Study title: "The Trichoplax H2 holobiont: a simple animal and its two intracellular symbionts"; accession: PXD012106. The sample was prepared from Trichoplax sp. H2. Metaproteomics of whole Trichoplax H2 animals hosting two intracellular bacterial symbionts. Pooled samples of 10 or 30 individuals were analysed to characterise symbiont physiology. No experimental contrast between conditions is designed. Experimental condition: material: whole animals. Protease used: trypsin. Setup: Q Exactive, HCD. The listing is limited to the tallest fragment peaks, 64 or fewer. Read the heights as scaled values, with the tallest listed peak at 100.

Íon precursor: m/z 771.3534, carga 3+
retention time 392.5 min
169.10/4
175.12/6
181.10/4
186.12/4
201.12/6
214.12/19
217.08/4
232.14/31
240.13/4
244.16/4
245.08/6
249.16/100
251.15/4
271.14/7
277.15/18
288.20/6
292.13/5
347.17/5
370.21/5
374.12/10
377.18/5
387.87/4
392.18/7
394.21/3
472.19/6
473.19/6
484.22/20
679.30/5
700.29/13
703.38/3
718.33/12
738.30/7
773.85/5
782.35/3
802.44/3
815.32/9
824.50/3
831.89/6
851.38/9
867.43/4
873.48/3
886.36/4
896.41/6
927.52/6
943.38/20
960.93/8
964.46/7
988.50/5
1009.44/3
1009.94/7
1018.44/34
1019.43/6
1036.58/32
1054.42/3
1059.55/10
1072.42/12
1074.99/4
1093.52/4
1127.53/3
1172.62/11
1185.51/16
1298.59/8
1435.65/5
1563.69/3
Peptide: YIDEEVQHLLEGADTDHDGR (99%)
Modified residues: none | Elemental formula: C97H146N28O38 | Theoretical neutral mass: 2311.0353 Da | Precursor error: +1.3 ppm | Share of listed intensity explained: 68% | Cleavages seen: 18 of 19 | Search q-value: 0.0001 | Source protein: Reticulocalbin-3 (TRIADDRAFT_37183, B3RNM3) | Residues: 269-288 | Precursor neutral mass: 2311.038 Da | Order taken from the database: T15-D16
Peaks accounted for: 249.16 is a2 | 1018.44 is y18++ | 232.14 is y2 | 943.38 is y9 | 484.22 is y4 | 277.15 is b2 | 1185.51 is y11 | 700.29 is y6 | 718.33 is y13++ | 1072.42 is y10 | 374.12 is int(DEE) | 815.32 is y7 | 1298.59 is y12 | 960.93 is y17++ | 1009.94 is y18-NH3++ | 392.18 is b3 | 175.12 is y1 | 896.41 is y16++ | 245.08 is int(DE) | 831.89 is y15++ | 473.19 is int(DEEV) | 472.19 is y9++ | 773.85 is y14-NH3++ | 1435.65 is y13 | 347.17 is y3 | 679.30 is y18+++ | 886.36 is y8 | 1074.99 is y19++ | 217.08 is int(DT) | 251.15 is int(HL) | 1127.53 is b9 | 1009.44 is y18-H2O++ | 782.35 is y14++ | 1054.42 is y10-H2O | 1563.69 is y14